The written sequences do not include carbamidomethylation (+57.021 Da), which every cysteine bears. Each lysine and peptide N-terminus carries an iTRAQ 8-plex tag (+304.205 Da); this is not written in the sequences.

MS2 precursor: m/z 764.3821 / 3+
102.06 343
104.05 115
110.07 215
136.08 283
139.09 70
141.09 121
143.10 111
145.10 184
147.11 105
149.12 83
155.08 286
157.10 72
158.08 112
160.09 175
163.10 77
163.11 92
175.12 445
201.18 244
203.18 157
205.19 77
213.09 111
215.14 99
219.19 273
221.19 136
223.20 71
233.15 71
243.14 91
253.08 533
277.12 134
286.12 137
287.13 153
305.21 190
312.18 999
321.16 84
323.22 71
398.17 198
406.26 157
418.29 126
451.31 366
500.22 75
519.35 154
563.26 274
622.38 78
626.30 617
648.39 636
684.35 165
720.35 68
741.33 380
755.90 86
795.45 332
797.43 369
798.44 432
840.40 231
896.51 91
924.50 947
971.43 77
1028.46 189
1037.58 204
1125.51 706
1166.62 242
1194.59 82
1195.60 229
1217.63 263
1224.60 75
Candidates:
1) TLEFEIEPGMVDGQEHR (99%)
Elemental formula: C92[13C]7H155N26[15N]O33S
Calculated monoisotopic mass: 2290.1207 Da
Precursor mass error: +1.7 ppm
Share of listed intensity explained: 57%
Source protein: J domain-containing protein (C7M84_023346, A0A423U424)
Protein positions: 275-291
Fragment assignments:
- 175.12: y1
- 312.18: y2
- 626.30: y5
- 741.33: y6
- 840.40: y7
- 971.43: y8
- 1028.46: y9
- 1125.51: y10
- 563.26: y10++
- 406.26: b1
- 519.35: b2
- 648.39: b3
- 795.45: b4
- 924.50: b5
- 1037.58: b6
- 1166.62: b7
- 896.51: a5
- 155.08: int(PG)
- 215.14: int(LE-CO)
- 243.14: int(LE)
- 277.12: int(EF)
- 286.12: int(PGM)
- 500.22: int(PGMVD)
- 102.06: Imm-E
- 104.05: Imm-M
- 110.07: Imm-H

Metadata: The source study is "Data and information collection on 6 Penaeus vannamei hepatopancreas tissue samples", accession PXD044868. Taxon: Penaeus vannamei. The sample: material: hepatopancreas; treatment: white spot syndrome virus infection; time: 12 h post infection. Enzyme used for proteolysis: trypsin. The experiment used Q Exactive HF as its mass spectrometer.